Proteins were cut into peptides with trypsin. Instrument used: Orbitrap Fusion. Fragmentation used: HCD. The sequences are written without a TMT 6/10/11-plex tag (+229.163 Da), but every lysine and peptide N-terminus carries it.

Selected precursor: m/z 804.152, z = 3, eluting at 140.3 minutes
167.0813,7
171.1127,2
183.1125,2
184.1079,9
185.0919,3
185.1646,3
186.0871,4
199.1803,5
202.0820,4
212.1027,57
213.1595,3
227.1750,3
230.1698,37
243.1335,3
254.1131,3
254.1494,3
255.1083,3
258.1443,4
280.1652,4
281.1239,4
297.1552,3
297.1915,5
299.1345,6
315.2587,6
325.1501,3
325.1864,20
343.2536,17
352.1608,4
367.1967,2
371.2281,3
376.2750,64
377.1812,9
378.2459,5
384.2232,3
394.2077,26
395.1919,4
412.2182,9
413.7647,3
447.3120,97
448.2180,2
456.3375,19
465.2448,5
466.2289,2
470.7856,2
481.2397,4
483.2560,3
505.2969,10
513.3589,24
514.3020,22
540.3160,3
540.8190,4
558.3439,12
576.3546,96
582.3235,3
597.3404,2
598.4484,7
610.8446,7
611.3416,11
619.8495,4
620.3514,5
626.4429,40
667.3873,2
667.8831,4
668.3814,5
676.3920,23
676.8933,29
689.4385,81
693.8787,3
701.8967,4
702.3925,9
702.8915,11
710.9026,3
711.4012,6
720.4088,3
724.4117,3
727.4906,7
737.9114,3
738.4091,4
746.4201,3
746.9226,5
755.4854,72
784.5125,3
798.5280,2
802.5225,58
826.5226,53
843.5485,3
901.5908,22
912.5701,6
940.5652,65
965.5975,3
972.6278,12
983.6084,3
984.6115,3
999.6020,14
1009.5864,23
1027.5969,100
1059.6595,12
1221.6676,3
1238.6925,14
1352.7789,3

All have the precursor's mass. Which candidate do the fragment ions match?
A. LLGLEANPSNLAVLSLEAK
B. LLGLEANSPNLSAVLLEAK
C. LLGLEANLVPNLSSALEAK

It's B: LLGLEANSPNLSAVLLEAK. Series b and y, matched ions: 13 for A, 17 for B and 11 for C.

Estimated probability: 99%
Fragment assignments: y1+ (376.2750), y2+ (447.3120), y3+ (576.3546), y4+ (689.4385), y5+ (802.5225), y6+ (901.5908), y7+ (972.6278), y8+ (1059.6595), b1+ (343.2536), b2+ (456.3375), b3+ (513.3589), b4+ (626.4429), b5+ (755.4854), b6+ (826.5226), b7+ (940.5652), b8+ (1027.5969), b10+ (1238.6925), y3-H2O+ (558.3439), y3-NH3++ (280.1652), y5-H2O+ (784.5125), b8-H2O+ (1009.5864), b10-NH3+ (1221.6676), a1+ (315.2587), a4+ (598.4484), a5+ (727.4906), a6+ (798.5280), a7+ (912.5701), a8+ (999.6020), internal SP-H2O (167.0813), internal LG (171.1127), internal PN-CO (184.1079), internal SP (185.0919), internal VL-CO (185.1646), internal AN (186.0871), internal LL-CO (199.1803), internal NS (202.0820), internal PN (212.1027), internal VL (213.1595), internal LL (227.1750), internal LE (243.1335), internal SAV (258.1443), internal NSP-H2O (281.1239), internal NSP (299.1345), internal PNL (325.1864), internal LSAV (371.2281), internal SPNL (412.2182), internal PNLSA (483.2560), internal PNLSAV (582.3235), cleaved tag (230.1698)